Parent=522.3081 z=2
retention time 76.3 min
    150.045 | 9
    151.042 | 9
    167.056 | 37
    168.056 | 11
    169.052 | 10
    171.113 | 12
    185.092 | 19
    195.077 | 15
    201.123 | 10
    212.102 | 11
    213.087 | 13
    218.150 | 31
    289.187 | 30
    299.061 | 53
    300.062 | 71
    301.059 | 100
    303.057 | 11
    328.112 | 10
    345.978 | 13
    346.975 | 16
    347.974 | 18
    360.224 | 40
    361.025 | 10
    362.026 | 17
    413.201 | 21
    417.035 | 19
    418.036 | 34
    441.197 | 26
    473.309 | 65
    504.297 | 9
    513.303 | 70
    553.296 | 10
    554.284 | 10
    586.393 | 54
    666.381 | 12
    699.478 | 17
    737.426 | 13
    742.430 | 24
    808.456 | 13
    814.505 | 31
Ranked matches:
1. QTDLLLAAAK | confident, 99%
Calculated mass: 1042.6023 Da | Share of listed intensity explained: 46% | Bond coverage: 7 of 9 | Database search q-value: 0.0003 | Protein: 2-dehydro-3-deoxyphosphooctonate aldolase (kdsA, O66496) | Residues: 107-116 | Species: Aquifex aeolicus | Measured neutral mass: 1042.602 Da | Stretches of unproven order: Q1-T2, A9-K10
Assigned peaks: 218.15 = y2; 289.19 = y3; 360.22 = y4; 473.31 = y5; 586.39 = y6; 699.48 = y7; 814.51 = y8; 201.12 = y2-NH3; 212.10 = b2-H2O; 213.09 = b2-NH3; 328.11 = b3-NH3; 441.20 = b4-NH3; 553.30 = b5-H2O; 554.28 = b5-NH3; 666.38 = b6-H2O; 737.43 = b7-H2O; 808.46 = b8-H2O; 513.30 = precursor-H2O++

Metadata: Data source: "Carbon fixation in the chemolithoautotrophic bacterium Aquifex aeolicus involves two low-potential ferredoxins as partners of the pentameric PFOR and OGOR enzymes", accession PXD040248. The sample analysed here came from Aquifex aeolicus. Conditions of this sample: strain: VF5; material: cells; medium: SME mineral medium with H2/CO2 and thiosulfate; time: late exponential phase; extract: soluble fraction. Enzyme: trypsin. Acquired on Q Exactive with HCD.